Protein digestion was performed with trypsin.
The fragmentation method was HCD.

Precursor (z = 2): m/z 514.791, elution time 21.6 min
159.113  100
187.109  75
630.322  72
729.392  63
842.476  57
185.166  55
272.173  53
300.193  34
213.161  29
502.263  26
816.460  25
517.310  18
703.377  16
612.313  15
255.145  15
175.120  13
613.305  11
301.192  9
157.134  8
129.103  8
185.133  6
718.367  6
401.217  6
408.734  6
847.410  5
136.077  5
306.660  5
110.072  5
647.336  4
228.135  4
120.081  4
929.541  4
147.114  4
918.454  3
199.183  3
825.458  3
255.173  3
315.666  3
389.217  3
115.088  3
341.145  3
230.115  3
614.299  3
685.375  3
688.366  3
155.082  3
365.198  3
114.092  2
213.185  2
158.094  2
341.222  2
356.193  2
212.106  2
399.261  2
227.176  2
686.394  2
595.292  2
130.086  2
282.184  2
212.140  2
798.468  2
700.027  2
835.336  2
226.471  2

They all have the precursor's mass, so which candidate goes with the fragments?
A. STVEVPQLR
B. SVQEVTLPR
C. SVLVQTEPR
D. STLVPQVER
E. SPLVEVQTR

C.

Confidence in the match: 0.99
Fragment annotation: 158.094: y1-NH3, 159.113: a2, 175.120: y1, 185.166: int VL-CO, 187.109: b2, 212.106: int QT-H2O, 213.161: int VL, 228.135: int VQ, 230.115: int QT, 255.145: y2-NH3, 272.173: y2, 282.184: b3-H2O, 300.193: b3, 306.660: y5-H2O 2+, 315.666: y5 2+, 341.222: int LVQ, 356.193: y6-H2O 2+, 365.198: y6 2+, 399.261: b4, 401.217: y3, 502.263: y4, 612.313: y5-H2O, 630.322: y5, 729.392: y6, 825.458: y7-NH3, 842.476: y7